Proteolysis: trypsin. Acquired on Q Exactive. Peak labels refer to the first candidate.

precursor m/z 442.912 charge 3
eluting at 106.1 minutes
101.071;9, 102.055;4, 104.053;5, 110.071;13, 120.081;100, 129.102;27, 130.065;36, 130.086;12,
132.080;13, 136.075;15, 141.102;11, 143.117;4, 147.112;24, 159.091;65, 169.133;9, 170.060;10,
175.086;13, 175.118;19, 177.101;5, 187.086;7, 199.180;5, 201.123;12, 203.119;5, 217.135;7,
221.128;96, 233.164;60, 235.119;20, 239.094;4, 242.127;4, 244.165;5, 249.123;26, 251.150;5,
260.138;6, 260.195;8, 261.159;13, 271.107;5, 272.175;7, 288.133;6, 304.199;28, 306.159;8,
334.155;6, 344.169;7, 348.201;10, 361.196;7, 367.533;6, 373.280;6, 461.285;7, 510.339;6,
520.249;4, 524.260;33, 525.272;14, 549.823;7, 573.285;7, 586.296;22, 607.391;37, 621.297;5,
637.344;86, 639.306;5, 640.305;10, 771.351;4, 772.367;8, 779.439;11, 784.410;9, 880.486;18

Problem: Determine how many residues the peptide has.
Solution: A total of 11 residues.

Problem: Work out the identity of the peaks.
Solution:
| m/z | ion |
|---|---|
| 110.071 | immonium H |
| 120.081 | immonium F |
| 129.102 | y1-H2O |
| 130.086 | y1-NH3 |
| 147.112 | y1 |
| 159.091 | immonium W |
| 233.164 | a2 |
| 260.195 | y2 |
| 261.159 | b2 |
| 304.199 | y5++ |
| 348.201 | int. PHL |
| 373.280 | y3 |
| 461.285 | int. PHLI |
| 510.339 | y4 |
| 607.391 | y5 |
| 779.439 | y7 |
| 880.486 | y8 |

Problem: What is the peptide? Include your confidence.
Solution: LFWTGDPHLIK
Match confidence: 99%

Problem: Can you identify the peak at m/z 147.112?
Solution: You are looking at y1 at m/z 147.112, which corresponds to the last residue (K), charge 1+.

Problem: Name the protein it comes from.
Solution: NBAS subunit of NRZ tethering complex (NBAS, A2RRP1, Homo sapiens), residues 1854 to 1864.

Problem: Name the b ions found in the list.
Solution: b2.